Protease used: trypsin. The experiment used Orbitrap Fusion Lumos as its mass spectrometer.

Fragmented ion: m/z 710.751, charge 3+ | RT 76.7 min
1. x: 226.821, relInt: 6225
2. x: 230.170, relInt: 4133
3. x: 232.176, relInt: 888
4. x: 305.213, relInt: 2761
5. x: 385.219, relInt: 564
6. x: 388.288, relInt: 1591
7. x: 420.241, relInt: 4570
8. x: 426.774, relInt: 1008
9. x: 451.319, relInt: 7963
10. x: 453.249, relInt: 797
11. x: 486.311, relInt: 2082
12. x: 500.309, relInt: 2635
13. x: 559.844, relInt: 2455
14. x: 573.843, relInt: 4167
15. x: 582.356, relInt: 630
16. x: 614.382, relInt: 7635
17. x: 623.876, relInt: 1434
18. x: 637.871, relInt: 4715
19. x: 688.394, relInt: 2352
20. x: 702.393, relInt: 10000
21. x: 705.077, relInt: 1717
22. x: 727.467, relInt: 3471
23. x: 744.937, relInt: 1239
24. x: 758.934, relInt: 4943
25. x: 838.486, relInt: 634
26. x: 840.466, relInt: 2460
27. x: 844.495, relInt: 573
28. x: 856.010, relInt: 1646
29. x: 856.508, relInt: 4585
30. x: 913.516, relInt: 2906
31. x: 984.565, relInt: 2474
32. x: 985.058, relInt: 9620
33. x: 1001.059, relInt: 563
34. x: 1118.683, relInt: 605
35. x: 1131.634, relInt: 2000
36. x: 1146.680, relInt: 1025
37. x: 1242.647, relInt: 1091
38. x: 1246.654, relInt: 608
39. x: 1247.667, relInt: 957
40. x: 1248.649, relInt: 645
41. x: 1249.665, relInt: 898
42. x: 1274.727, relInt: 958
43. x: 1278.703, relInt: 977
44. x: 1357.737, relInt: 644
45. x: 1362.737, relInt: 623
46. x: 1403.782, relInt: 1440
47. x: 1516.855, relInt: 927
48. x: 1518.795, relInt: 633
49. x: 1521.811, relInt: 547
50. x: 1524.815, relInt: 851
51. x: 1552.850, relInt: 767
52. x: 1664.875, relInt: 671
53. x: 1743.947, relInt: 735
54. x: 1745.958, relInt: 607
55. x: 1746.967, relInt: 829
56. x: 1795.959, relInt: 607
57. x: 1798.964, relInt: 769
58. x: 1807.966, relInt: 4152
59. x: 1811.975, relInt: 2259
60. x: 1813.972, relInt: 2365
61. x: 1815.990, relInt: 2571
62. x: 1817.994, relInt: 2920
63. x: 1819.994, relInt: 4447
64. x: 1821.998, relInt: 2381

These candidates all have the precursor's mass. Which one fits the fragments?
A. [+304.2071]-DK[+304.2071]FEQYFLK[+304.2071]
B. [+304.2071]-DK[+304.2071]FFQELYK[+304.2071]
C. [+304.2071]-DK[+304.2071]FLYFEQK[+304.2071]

Answer: B

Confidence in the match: very high, 99%
Peak labels:
305.21: whole tag
420.24: b1
426.77: b2++
451.32: y1
500.31: b3++
573.84: b4++
614.38: y2
637.87: b5++
702.39: b6++
705.08: precursor-NH3+++
727.47: y3
758.93: b7++
840.47: b8++
856.01: y8++
856.51: y4
984.57: y5
1118.68: a4
1131.63: y6
1146.68: b4
1274.73: b5
1278.70: y7
1403.78: b6
1516.86: b7